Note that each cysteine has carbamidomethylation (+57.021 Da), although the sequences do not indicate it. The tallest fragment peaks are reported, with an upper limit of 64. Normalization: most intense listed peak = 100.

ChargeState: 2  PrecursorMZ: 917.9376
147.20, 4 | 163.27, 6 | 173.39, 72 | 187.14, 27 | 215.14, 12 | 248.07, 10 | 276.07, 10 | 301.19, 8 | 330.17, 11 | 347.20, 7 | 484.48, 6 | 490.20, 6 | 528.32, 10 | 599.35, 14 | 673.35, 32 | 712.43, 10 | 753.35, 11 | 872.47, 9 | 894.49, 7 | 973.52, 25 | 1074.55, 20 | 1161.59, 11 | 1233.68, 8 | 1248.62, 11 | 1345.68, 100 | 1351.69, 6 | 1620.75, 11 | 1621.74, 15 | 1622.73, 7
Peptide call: TIN[Deamidated]CPSSTTCLAGGLGPK (prob. 99%)
Chemical formula: C75H127N21O28S2
Calculated monoisotopic mass: 1833.8601 Da
Intensity explained: 75%
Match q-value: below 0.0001
Protein: Ycf48-like protein (hcf1361, A0A0D8FWB3)
Species: Ferrimicrobium acidiphilum
Precursor neutral mass: 1833.861 Da
Identified fragments: a2 at 187.14, b2 at 215.14, internal N[Deamidated]C-28 at 248.07, internal N[Deamidated]C at 276.07, y3 at 301.19, b3 at 330.17, b4 at 490.20, y6 at 528.32, y7 at 599.35, y14(2+) at 673.35, y8 at 712.43, y15(2+) at 753.35, y9 at 872.47, y10 at 973.52, y11 at 1074.55, y12 at 1161.59, y13 at 1248.62, y14 at 1345.68, y16 at 1620.75, y16 iso1 at 1621.74

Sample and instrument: This sample is of Ferrimicrobium acidiphilum DSM 19497 origin. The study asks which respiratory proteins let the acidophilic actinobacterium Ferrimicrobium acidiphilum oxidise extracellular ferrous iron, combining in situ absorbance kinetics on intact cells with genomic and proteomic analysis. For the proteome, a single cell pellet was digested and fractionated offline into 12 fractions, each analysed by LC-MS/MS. Experimental condition: run type: fraction series; strain: DSM 19497; material: cells; fraction: basic reverse phase fraction 08. The protease used was trypsin. The instrument in this experiment was Orbitrap Fusion; ions were fragmented by HCD.